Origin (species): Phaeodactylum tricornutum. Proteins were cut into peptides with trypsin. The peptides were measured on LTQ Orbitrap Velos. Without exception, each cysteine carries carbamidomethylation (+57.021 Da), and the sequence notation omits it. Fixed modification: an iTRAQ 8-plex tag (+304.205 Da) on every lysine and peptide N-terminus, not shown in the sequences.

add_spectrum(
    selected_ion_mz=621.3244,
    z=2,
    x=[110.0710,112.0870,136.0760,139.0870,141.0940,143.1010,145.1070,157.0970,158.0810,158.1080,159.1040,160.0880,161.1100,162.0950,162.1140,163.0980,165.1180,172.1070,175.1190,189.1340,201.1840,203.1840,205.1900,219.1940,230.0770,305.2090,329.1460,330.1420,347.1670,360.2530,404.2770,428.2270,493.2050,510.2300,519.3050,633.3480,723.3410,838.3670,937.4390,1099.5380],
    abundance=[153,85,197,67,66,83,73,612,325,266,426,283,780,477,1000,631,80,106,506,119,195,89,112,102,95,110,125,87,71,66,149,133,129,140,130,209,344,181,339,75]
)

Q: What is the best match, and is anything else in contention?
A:
- VDNVYGDR (0.99)

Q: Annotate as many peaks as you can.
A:
m/z 112.0870: R-NH3 immonium
m/z 136.0760: Y immonium
m/z 175.1190: y1
m/z 329.1460: internal DNV
m/z 330.1420: y3-NH3
m/z 347.1670: y3
m/z 404.2770: b1
m/z 493.2050: y4-NH3
m/z 510.2300: y4
m/z 519.3050: b2
m/z 633.3480: b3
m/z 723.3410: y6
m/z 838.3670: y7

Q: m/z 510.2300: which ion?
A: That's y4 at m/z 510.2300, in other words the last 4 residues (YGDR), charge 1+.

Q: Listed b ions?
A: b1, b2 and b3.